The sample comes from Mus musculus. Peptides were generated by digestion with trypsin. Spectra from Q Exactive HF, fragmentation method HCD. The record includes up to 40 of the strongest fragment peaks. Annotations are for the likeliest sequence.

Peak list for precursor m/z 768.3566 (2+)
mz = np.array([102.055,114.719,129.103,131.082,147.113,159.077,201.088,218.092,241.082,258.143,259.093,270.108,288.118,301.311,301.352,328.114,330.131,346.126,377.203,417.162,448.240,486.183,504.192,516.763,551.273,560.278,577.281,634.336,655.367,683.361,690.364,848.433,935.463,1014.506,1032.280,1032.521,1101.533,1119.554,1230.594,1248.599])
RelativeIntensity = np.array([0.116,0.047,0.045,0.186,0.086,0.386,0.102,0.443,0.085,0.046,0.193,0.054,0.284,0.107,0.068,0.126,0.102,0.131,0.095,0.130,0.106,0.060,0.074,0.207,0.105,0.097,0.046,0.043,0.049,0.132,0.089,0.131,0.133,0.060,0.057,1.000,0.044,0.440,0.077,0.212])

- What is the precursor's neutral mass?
  (m/z − 1.00728) × 2 = 1534.699 Da.

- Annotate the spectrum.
  147.113 -> y1 +K, 377.203 -> y3 +TE, 448.240 -> y4 +A, 577.281 -> y5 +E, 690.364 -> y6 +L, 848.433 -> y8 +GT, 935.463 -> y9 +S, 1032.521 -> y10 +P, 516.763 -> y10 2+, 1119.554 -> y11 +S, 560.278 -> y11 2+, 1248.599 -> y12 +E, 159.077 -> b2 +SA, 288.118 -> b3 +E, 417.162 -> b4 +E, 504.192 -> b5 +S, 129.103 -> y1-H2O, 258.143 -> y2-H2O, 1014.506 -> y10-H2O, 1101.533 -> y11-H2O, 551.273 -> y11-H2O 2+, 1230.594 -> y12-H2O, 270.108 -> b3-H2O, 486.183 -> b5-H2O, 131.082 -> a2, 201.088 -> internal-AE, 241.082 -> internal-EE-H2O, 259.093 -> internal-EE, 328.114 -> internal-EES-H2O, 330.131 -> internal-AEE, 346.126 -> internal-EES, 102.055 -> Imm-E

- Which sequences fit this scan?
  SAEESPSGTLEATEK
Confidence: 99%

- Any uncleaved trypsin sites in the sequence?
  No, none.

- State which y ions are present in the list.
  y1, y3, y4, y5, y6, y8, y9, y10, y11 and y12.

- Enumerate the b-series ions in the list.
  b2, b3, b4 and b5.